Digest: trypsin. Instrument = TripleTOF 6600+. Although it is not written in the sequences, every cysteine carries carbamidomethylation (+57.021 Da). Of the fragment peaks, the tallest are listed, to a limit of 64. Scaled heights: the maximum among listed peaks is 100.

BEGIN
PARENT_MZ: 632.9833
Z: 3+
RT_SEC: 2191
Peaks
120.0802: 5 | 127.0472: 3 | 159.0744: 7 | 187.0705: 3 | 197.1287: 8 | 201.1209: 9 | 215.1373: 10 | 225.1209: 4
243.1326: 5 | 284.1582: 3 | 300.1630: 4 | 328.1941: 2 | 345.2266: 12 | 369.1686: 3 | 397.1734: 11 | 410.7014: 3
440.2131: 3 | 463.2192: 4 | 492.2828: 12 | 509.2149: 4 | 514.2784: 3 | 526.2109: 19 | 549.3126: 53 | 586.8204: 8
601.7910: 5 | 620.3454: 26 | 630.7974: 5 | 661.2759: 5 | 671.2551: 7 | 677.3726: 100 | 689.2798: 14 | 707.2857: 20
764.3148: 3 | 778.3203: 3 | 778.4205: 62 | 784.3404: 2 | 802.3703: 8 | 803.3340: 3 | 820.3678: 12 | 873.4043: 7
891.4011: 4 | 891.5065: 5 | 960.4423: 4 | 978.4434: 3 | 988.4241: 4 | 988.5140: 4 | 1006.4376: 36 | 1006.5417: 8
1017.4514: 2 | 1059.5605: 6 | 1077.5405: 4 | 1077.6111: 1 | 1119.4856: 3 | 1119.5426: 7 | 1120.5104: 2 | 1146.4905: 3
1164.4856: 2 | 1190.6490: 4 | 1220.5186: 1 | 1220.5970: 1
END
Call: ELGDEYLADLTGAGFGLR (almost certain, 99%)
Mods: none
Elemental formula: C84H129N21O29
Bond coverage: 10 of 17
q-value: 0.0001
Residues whose order the peaks leave open: E1-L2, G3-Y6, G14-F15, G16-R18
Ions assigned: {"120.0802": "immonium F", "159.0744": "TG internal", "187.0705": "AD internal", "215.1373": "a2", "225.1209": "b2-H2O", "243.1326": "b2", "328.1941": "y3-NH3", "345.2266": "y3", "397.1734": "b4-H2O", "463.2192": "YLAD internal", "526.2109": "b5-H2O", "549.3126": "y5", "586.8204": "y12-H2O++", "620.3454": "y6", "677.3726": "y7", "689.2798": "b6-H2O", "707.2857": "b6", "778.4205": "y8", "802.3703": "b7-H2O", "820.3678": "b7", "873.4043": "b8-H2O", "891.4011": "b8", "891.5065": "y9", "978.4434": "a9", "988.4241": "b9-H2O", "988.5140": "y10-H2O", "1006.4376": "b9", "1006.5417": "y10", "1059.5605": "y11-H2O", "1119.5426": "b10", "1190.6490": "y12"}